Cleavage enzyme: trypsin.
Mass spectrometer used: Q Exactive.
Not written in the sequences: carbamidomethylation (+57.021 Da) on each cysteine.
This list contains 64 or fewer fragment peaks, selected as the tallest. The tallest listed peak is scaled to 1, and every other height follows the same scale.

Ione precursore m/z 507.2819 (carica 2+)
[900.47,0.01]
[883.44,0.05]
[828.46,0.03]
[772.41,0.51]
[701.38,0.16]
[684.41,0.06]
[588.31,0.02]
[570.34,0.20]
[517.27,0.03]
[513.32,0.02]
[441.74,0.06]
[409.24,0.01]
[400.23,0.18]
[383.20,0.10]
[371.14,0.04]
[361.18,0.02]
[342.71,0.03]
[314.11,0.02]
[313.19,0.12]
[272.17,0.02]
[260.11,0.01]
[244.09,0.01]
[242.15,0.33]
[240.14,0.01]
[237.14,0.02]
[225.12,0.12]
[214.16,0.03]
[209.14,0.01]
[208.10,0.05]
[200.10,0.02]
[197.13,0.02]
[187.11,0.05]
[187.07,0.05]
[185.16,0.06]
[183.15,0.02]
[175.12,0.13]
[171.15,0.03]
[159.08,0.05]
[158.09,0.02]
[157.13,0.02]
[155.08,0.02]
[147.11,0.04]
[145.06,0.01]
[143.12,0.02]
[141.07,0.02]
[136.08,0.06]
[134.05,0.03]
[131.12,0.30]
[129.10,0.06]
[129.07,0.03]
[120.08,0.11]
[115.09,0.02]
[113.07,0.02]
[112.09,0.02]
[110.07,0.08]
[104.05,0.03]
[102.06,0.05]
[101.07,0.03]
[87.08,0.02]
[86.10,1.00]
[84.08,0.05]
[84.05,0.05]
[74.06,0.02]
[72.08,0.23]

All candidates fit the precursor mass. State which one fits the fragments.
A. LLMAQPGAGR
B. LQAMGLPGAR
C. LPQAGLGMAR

B, sequence LQAMGLPGAR.

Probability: 99%
Identified fragments:
84.05 imm(Q-NH3)
86.10 imm(L/I)
101.07 imm(Q)
104.05 imm(M)
112.09 imm(R-NH3)
129.07 int. GA
155.08 int. PG
158.09 y1-NH3
175.12 y1
200.10 int. QA
214.16 a2
225.12 b2-NH3
242.15 b2
260.11 int. AMG
313.19 b3
383.20 y4-NH3
400.23 y4
513.32 y5
570.34 y6
701.38 y7
772.41 y8
883.44 y9-NH3
900.47 y9